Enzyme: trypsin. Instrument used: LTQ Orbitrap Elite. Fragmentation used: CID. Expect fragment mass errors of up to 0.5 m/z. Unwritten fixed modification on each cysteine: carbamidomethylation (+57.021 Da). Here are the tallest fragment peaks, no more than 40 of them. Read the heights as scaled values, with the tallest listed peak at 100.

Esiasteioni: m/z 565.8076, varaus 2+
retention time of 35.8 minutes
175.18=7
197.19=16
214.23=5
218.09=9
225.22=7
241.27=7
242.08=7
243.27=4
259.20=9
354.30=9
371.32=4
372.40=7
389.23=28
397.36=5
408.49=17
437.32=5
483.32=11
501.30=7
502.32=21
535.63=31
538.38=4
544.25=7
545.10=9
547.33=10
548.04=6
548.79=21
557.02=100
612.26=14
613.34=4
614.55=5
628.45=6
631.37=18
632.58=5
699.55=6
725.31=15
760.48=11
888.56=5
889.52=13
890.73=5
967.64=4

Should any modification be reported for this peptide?
Reportable modification: yes; carbamylation on K7.

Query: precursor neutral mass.
1129.601 Da, i.e. (m/z − 1.00728) × 2.

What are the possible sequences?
{"QLEEEIK[Carbamyl]AK": 0.90}

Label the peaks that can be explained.
214.23 (a2) | 218.09 (y2) | 225.22 (b2-NH3) | 242.08 (b2) | 354.30 (b3-NH3) | 389.23 (y3) | 502.32 (y4) | 557.02 (prec-H2O++) | 612.26 (b5-NH3) | 631.37 (y5) | 725.31 (b6-NH3) | 760.48 (y6) | 889.52 (y7)

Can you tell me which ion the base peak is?
Peak m/z 557.02 -> prec-H2O++: the whole peptide after loss of water.

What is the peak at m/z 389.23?
Identity of m/z 389.23: y3 - the last 3 residues (KAK), charge 1+.

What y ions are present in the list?
y2, y3, y4, y5, y6 and y7.